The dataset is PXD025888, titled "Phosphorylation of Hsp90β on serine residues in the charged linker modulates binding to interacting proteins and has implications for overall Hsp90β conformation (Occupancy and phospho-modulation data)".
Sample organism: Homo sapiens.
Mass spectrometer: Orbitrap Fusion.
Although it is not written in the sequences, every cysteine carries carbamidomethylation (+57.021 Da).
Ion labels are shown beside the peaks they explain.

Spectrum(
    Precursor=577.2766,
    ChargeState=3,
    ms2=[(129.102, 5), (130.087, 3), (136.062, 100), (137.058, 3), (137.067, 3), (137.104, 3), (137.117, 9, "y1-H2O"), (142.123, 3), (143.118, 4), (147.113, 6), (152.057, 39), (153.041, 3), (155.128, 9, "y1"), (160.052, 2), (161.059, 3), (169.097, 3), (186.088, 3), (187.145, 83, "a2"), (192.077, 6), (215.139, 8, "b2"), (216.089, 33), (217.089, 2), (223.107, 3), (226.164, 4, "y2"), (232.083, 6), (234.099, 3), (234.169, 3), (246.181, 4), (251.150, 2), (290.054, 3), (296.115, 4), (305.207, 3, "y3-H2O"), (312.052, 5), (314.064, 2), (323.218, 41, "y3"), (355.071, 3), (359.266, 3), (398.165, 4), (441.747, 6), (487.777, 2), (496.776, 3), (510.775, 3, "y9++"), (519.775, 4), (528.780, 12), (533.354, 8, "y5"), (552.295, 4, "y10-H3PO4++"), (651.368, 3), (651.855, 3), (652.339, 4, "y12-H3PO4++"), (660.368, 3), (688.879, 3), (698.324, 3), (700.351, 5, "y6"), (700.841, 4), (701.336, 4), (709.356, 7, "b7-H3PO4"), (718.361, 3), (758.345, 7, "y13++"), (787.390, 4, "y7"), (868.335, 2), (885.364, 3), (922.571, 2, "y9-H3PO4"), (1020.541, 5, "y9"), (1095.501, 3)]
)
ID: TLNAET[Phospho]PK[Label:13C(6)15N(2)]SS[Phospho]PLPAK[Label:13C(6)15N(2)] (fairly confident)
Mods: phosphorylation on T6, a heavy SILAC label on K8, phosphorylation on S10 and a heavy SILAC label on K15
Molecular formula: C56[13C]12H118N14[15N]4O29P2
Species: Homo sapiens
Stretches of unproven order: T1-L2, N3-T6, P7-K8, P11-L12